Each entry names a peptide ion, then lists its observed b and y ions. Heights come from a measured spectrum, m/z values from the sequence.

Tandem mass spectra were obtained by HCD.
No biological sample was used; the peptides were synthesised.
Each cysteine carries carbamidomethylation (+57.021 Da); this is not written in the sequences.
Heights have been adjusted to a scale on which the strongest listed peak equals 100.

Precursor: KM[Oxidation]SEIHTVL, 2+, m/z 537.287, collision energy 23
132.102   1 (y1)
231.170   10 (y2)
276.138   3 (b2)
332.218   5 (y3)
371.681   10 (b6(2+))
422.205   66 (b7(2+))
469.277   6 (y4)
471.739   100 (b8(2+))
492.212   5 (b4)
582.361   4 (y5)
605.296   8 (b5)
742.355   16 (b6)
798.436   5 (y7)
843.403   10 (b7)
945.471   14 (y8)

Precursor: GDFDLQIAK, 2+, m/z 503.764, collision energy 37
147.113   62 (y1)
173.056   42 (b2)
218.150   93 (y2)
286.692   1 (y5(2+))
320.124   7 (b3)
331.234   76 (y3)
417.740   1 (y7(2+))
435.151   9 (b4)
459.293   34 (y4)
548.235   4 (b5)
572.377   87 (y5)
687.404   100 (y6)
834.472   22 (y7)

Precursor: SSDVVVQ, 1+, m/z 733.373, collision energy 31
147.076   39 (y1)
246.145   24 (y2)
290.098   59 (b3)
345.213   7 (y3)
389.167   100 (b4)
488.235   56 (b5)
587.304   10 (b6)